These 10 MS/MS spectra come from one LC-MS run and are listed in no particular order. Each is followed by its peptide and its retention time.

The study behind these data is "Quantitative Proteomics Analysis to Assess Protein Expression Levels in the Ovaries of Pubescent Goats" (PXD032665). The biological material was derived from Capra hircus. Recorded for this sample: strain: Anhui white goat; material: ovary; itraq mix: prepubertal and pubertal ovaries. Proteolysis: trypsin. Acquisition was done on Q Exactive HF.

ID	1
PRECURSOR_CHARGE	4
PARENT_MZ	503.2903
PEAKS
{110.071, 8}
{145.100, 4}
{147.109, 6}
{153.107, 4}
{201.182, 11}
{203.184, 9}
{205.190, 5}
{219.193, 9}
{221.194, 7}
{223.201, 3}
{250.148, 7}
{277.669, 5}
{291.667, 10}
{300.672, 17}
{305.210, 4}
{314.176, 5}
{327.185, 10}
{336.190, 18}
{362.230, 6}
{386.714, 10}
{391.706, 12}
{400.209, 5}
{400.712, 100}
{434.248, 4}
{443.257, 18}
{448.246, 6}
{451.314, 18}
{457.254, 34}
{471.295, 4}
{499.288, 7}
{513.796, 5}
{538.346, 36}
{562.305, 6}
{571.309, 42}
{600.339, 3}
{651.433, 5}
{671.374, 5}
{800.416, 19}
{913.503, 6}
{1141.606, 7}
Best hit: [+304.2054]-GHTAEILDFALSK[+304.2054] [99%]
Ion assignments:
m/z 110.071: Imm-H
m/z 250.148: b2^2
m/z 291.667: b3-H2O^2
m/z 300.672: b3^2
m/z 305.210: intact tag
m/z 327.185: b4-H2O^2
m/z 336.190: b4^2
m/z 362.230: b1
m/z 391.706: b5-H2O^2
m/z 400.712: b5^2
m/z 448.246: b6-H2O^2
m/z 451.314: y1
m/z 457.254: b6^2
m/z 471.295: a2
m/z 499.288: b2
m/z 513.796: b7^2
m/z 538.346: y2
m/z 562.305: b8-H2O^2
m/z 571.309: b8^2
m/z 600.339: b3
m/z 651.433: y3
m/z 671.374: b4
m/z 800.416: b5
m/z 913.503: b6
m/z 1141.606: b8
tR = 48.7 min

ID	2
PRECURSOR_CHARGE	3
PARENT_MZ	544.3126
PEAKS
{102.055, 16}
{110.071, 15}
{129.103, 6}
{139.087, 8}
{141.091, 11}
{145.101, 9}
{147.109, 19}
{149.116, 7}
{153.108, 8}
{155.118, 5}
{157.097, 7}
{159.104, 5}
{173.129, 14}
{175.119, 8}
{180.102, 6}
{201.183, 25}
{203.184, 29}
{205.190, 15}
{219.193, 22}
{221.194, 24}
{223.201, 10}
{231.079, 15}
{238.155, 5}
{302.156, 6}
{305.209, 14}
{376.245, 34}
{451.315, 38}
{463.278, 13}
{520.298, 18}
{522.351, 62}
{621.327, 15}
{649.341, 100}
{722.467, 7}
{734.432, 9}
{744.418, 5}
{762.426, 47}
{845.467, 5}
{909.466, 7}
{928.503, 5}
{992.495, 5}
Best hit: [+304.2054]-ASGELM[+15.9949]TVAK[+304.2054] [99%]
Ion assignments:
m/z 102.055: Imm-E
m/z 305.209: intact tag
m/z 376.245: b1
m/z 451.315: y1
m/z 463.278: b2
m/z 520.298: b3
m/z 522.351: y2
m/z 649.341: b4
m/z 722.467: y4
m/z 734.432: a5
m/z 744.418: b5-H2O
m/z 762.426: b5
m/z 909.466: b6
m/z 992.495: b7-H2O
tR = 31.2 min

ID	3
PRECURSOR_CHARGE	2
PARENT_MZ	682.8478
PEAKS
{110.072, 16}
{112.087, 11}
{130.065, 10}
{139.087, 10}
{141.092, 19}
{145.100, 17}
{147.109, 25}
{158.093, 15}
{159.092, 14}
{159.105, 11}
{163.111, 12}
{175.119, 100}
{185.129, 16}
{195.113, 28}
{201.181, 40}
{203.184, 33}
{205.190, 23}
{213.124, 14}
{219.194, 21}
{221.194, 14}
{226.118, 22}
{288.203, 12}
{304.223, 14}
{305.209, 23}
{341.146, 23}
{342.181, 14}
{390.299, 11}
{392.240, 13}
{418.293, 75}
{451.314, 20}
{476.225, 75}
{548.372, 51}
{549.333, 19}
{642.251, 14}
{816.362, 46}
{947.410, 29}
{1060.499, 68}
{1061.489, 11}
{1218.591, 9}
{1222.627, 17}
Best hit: [+304.2054]-LMPQDWDR [90%]
Ion assignments:
m/z 112.087: Imm-R-NH3
m/z 158.093: y1-NH3
m/z 159.092: Imm-W
m/z 175.119: y1
m/z 341.146: internal PQD
m/z 390.299: a1
m/z 418.293: b1
m/z 476.225: y3
m/z 549.333: b2
m/z 642.251: internal PQDWD
m/z 816.362: y6
m/z 947.410: y7
tR = 42.6 min

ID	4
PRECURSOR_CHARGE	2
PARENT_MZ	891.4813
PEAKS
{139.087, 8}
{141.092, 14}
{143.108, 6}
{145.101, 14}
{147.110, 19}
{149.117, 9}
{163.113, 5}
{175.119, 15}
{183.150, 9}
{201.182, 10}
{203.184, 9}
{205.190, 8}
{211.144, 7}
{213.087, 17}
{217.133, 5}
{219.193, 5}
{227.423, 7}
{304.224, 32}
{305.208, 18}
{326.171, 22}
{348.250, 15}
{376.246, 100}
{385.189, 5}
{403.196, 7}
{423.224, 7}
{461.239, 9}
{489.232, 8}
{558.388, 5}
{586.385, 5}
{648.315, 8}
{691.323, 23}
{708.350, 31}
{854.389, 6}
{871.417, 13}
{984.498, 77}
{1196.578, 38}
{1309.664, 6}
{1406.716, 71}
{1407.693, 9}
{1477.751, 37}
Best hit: [+304.2054]-APLPDLYPFGTMR [99%]
Ion assignments:
m/z 175.119: y1
m/z 183.150: internal PL-CO
m/z 211.144: internal PL
m/z 213.087: internal PD
m/z 326.171: internal LPD
m/z 376.246: b1
m/z 403.196: internal PFGT
m/z 423.224: internal PLPD
m/z 489.232: internal PDLY
m/z 558.388: a3
m/z 586.385: b3
m/z 691.323: y6-NH3
m/z 708.350: y6
m/z 854.389: y7-NH3
m/z 871.417: y7
m/z 984.498: y8
m/z 1196.578: y10
m/z 1309.664: y11
m/z 1406.716: y12
tR = 55.4 min

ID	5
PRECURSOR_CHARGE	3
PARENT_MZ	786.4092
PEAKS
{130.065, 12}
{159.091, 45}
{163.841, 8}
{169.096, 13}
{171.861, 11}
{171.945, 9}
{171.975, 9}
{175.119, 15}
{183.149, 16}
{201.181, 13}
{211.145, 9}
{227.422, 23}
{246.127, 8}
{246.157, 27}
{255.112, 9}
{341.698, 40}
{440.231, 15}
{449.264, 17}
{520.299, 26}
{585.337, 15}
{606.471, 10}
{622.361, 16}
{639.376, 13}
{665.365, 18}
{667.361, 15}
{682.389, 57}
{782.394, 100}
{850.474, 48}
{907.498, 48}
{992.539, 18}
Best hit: [+304.2054]-GSAFDPLGQSWGPAPPLEAR [99%]
Ion assignments:
m/z 159.091: Imm-W
m/z 169.096: internal PA
m/z 175.119: y1
m/z 183.149: internal PL-CO
m/z 211.145: internal PL
m/z 246.157: y2
m/z 341.698: y6^2
m/z 449.264: b2
m/z 520.299: b3
m/z 585.337: y5
m/z 639.376: a4
m/z 665.365: y6-NH3
m/z 667.361: b4
m/z 682.389: y6
m/z 782.394: b5
m/z 850.474: y8
m/z 907.498: y9
m/z 992.539: b7
tR = 53.7 min

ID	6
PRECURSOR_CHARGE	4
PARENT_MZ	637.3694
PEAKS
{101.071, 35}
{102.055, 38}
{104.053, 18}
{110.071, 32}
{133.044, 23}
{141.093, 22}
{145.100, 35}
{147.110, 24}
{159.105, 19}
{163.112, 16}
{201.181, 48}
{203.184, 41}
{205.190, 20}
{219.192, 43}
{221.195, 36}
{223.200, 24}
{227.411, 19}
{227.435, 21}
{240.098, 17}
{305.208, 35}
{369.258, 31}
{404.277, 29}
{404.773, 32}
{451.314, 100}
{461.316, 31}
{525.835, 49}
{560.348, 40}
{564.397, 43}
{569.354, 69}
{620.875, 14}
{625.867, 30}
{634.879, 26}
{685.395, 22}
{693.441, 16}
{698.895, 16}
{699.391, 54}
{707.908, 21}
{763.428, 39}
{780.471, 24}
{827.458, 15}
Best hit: [+304.2054]-K[+304.2054]AIESMEQQLSELK[+304.2054] [99%]
Ion assignments:
m/z 101.071: Imm-Q
m/z 102.055: Imm-E
m/z 104.053: Imm-M
m/z 305.208: intact tag
m/z 369.258: b1^2
m/z 404.773: b2^2
m/z 451.314: y1
m/z 461.316: b3^2
m/z 525.835: b4^2
m/z 560.348: b5-H2O^2
m/z 564.397: y2
m/z 569.354: b5^2
m/z 625.867: b6-H2O^2
m/z 634.879: b6^2
m/z 693.441: y3
m/z 699.391: b7^2
m/z 763.428: b8^2
m/z 780.471: y4
m/z 827.458: b9^2
tR = 50.1 min

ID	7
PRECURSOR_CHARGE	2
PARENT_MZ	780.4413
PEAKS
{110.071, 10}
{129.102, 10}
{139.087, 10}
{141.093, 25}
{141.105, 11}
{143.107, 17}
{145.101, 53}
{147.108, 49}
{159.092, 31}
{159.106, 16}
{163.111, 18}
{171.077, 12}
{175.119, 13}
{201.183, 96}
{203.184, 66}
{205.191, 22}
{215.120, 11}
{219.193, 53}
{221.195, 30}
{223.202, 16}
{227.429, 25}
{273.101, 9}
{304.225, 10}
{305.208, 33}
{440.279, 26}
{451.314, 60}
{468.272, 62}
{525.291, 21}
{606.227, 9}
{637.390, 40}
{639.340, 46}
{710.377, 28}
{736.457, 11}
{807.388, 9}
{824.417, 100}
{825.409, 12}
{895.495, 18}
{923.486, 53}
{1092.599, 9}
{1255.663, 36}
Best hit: [+304.2054]-YGNANVWK[+304.2054] [99%]
Ion assignments:
m/z 159.092: Imm-W
m/z 305.208: intact tag
m/z 440.279: a1
m/z 451.314: y1
m/z 468.272: b1
m/z 525.291: b2
m/z 637.390: y2
m/z 639.340: b3
m/z 710.377: b4
m/z 736.457: y3
m/z 807.388: b5-NH3
m/z 824.417: b5
m/z 923.486: b6
m/z 1092.599: y7
tR = 34.6 min

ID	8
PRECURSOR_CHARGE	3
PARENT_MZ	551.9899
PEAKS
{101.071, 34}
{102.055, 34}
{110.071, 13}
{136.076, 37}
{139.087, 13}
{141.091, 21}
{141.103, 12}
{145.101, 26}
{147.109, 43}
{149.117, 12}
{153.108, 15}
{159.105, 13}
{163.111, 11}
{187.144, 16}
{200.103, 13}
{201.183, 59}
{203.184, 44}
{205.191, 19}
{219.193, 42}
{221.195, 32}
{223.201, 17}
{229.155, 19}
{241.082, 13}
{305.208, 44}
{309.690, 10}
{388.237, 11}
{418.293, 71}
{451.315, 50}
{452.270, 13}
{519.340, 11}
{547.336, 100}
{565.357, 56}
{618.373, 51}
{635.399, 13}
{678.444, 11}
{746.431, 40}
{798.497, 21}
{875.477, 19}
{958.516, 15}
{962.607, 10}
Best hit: [+304.2054]-LEAQETLNK[+304.2054] [99%]
Ion assignments:
m/z 101.071: Imm-Q
m/z 102.055: Imm-E
m/z 305.208: intact tag
m/z 418.293: b1
m/z 451.315: y1
m/z 519.340: a2
m/z 547.336: b2
m/z 565.357: y2
m/z 618.373: b3
m/z 678.444: y3
m/z 746.431: b4
m/z 875.477: b5
m/z 958.516: b6-H2O
tR = 33.1 min

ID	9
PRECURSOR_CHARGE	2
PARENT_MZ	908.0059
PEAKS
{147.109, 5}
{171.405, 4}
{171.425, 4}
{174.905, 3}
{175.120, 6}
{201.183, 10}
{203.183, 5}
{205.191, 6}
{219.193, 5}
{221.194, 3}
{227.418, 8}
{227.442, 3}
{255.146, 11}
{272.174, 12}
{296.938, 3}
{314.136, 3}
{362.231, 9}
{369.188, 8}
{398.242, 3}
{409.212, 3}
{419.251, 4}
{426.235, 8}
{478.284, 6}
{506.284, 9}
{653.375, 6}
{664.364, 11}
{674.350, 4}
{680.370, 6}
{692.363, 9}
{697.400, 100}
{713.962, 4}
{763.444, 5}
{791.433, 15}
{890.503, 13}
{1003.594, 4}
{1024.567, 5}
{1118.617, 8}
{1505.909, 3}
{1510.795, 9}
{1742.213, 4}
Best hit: [+304.2054]-GGSWVVIDPTINPR [99%]
Ion assignments:
m/z 175.120: y1
m/z 255.146: y2-NH3
m/z 272.174: y2
m/z 314.136: internal DPT
m/z 362.231: b1
m/z 369.188: y3-NH3
m/z 419.251: b2
m/z 426.235: internal PTIN
m/z 478.284: a3
m/z 506.284: b3
m/z 674.350: b4-H2O
m/z 680.370: y6-NH3
m/z 692.363: b4
m/z 697.400: y6
m/z 763.444: a5
m/z 791.433: b5
m/z 890.503: b6
m/z 1003.594: b7
m/z 1024.567: y9
m/z 1118.617: b8
tR = 48.3 min

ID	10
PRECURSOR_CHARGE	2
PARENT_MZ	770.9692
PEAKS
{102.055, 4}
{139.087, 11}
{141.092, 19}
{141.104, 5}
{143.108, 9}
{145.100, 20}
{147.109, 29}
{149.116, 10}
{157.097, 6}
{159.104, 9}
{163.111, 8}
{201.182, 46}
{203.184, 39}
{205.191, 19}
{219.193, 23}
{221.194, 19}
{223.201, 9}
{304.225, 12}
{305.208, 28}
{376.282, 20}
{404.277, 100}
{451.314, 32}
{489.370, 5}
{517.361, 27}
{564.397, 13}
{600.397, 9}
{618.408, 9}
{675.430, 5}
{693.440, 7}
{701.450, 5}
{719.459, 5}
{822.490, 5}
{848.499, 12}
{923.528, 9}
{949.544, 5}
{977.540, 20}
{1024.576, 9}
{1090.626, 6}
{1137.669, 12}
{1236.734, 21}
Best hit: [+304.2054]-VLTTEELK[+304.2054] [99%]
Ion assignments:
m/z 102.055: Imm-E
m/z 305.208: intact tag
m/z 376.282: a1
m/z 404.277: b1
m/z 451.314: y1
m/z 489.370: a2
m/z 517.361: b2
m/z 564.397: y2
m/z 600.397: b3-H2O
m/z 618.408: b3
m/z 675.430: y3-H2O
m/z 693.440: y3
m/z 701.450: b4-H2O
m/z 719.459: b4
m/z 822.490: y4
m/z 848.499: b5
m/z 923.528: y5
m/z 949.544: a6
m/z 977.540: b6
m/z 1024.576: y6
m/z 1090.626: b7
m/z 1137.669: y7
tR = 39.1 min